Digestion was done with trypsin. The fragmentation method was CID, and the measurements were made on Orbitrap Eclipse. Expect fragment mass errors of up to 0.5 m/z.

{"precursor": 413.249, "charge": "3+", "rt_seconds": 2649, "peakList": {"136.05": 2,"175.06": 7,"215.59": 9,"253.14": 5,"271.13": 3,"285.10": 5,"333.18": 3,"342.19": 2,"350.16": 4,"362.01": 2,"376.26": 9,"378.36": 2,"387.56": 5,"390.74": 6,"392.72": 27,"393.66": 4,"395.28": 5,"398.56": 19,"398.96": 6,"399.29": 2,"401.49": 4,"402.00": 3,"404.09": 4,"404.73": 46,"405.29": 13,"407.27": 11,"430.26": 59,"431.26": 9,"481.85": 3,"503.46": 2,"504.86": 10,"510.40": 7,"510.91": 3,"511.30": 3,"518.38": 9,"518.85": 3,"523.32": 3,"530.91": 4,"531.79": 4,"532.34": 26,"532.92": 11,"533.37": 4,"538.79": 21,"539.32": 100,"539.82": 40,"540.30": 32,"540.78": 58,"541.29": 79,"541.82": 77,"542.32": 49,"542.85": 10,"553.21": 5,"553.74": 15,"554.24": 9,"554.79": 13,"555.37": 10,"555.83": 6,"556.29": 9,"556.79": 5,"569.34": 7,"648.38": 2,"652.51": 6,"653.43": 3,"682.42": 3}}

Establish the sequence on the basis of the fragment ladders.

In neutral form, the 3+ precursor at m/z 413.249 has a mass of 1236.725 Da.

In the y series, reading runs from the C-terminus and begins at water plus a proton (19.018):
y1 175.06: +156.04 = R
y3 333.18: +158.12 = a mass that would fit A + S, or G + T
y4 430.26: +97.08 = P
Subtracting the last y ion from MH+: 807.47 = a mass that would fit A + K(+304.21), after taking off the terminal +304.21

Take a proton (1.007) as the start and read the b series from the N-terminus:
b1 376.26: +375.25 = A with the terminal +304.21
b2 539.32: +163.06 = Y
b3 652.51: +113.19 = L/I

Between the cleavages of b 652.51 and y 430.26, by the precursor mass: 155.97 = R

These steps get as far as [TMTpro]-AYLRP[158.12]R, leaving the gaps open. I and L are not distinguished.

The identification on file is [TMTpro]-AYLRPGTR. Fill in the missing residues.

158.12 = GT (calculated 158.069)
Calculated mass 1236.726 Da; observed 1236.725 Da.

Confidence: 0.99
Matched peaks: 175.06 -> y1+ | 333.18 -> y3+ | 430.26 -> y4+ | 215.59 -> y4++ | 376.26 -> b1+ | 539.32 -> b2+ | 652.51 -> b3+ | 404.73 -> b4++ | 532.34 -> b7++ | 407.27 -> p-H2O+++ | 136.05 -> immonium Y | 431.26 -> y4+ 13C | 653.43 -> b3+ 13C